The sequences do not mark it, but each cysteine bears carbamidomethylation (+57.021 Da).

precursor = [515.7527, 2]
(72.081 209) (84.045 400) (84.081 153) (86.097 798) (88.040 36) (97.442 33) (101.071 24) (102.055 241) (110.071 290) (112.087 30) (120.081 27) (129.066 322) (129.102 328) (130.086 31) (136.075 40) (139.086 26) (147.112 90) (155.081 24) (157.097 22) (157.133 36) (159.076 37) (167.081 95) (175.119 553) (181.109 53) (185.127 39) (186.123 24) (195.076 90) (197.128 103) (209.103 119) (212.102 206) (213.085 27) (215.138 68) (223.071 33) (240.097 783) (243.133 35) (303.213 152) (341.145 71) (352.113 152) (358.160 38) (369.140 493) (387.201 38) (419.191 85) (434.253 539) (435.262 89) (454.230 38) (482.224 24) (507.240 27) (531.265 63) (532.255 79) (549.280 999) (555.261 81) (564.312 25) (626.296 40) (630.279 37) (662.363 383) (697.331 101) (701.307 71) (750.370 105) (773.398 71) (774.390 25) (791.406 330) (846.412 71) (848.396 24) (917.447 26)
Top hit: [-17.0265]-QQEIDMKR [almost certain, 99%]
Modifications: cyclisation to pyroglutamate on the N-terminus; Theoretical neutral mass: 1029.4913 Da; Share of listed intensity explained: 71%; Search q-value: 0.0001; Source protein: Unconventional myosin-VI (Myo6, Q64331); Location: 1136-1143; Organism: Mus musculus; Observed mass: 1029.491 Da; Order taken from the database: Q1-Q2
Peak identities: y4 549.280; L/I immonium 86.097; b2 240.097; y1 175.119; y3 434.253; b3 369.140; a1 84.045; y5 662.363; y6 791.406; E immonium 102.055; a2 212.102; K-NH3 immonium 84.081; y2 303.213; b3-NH3 352.113; y4-NH3 532.255; a3 341.145; y6-H2O 773.398; internal EI-CO 215.138; y4-H2O 531.265; a4 454.230; internal EID 358.160; y6-H2O 2+ 387.201; D immonium 88.040; internal EI 243.133; b2-NH3 223.071; R-NH3 immonium 112.087; parent-NH3 2+ 507.240; Q immonium 101.071; b4 482.224

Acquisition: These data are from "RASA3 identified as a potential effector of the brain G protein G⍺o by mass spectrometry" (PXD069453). Origin (species): Mus musculus. Sample details: material: whole brain lysate immunoprecipitate; treatment: control IgG IP; extract: gel plug in-gel tryptic digest. Proteins were cut into peptides with trypsin. MS used: Q Exactive Plus.